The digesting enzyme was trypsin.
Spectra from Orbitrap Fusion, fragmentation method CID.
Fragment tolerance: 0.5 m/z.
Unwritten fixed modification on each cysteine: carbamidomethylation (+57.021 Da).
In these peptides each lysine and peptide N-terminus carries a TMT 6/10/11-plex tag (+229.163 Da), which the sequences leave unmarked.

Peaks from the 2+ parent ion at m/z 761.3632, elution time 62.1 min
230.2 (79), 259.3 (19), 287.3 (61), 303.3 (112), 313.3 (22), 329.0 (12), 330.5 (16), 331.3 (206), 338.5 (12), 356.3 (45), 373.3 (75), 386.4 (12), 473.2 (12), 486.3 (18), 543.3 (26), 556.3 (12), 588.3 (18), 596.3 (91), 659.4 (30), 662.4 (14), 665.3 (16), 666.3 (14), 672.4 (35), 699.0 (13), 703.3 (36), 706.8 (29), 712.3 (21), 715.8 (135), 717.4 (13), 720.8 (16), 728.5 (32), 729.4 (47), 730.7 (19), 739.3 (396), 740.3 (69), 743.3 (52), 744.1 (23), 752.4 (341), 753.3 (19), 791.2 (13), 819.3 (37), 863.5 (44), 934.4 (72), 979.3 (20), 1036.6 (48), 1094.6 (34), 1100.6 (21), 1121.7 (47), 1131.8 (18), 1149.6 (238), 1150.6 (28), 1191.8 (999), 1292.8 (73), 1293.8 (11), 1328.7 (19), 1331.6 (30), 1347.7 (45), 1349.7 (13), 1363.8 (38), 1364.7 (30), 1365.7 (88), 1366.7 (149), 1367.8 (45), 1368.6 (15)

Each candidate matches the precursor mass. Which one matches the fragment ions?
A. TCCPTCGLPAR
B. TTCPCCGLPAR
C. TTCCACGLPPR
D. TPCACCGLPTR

D fits best.

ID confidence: 0.99
Peak annotations:
1191.8 y10
752.4 precursor-H2O²⁺
1149.6 b8
331.3 b1
303.3 a1
596.3 y10²⁺
373.3 y3
934.4 y8
1036.6 b7
1121.7 a8
1347.7 b10
356.3 y3-NH3
863.5 y7
703.3 y6
1094.6 y9
659.4 b4
1150.6 b8 M+1
543.3 y5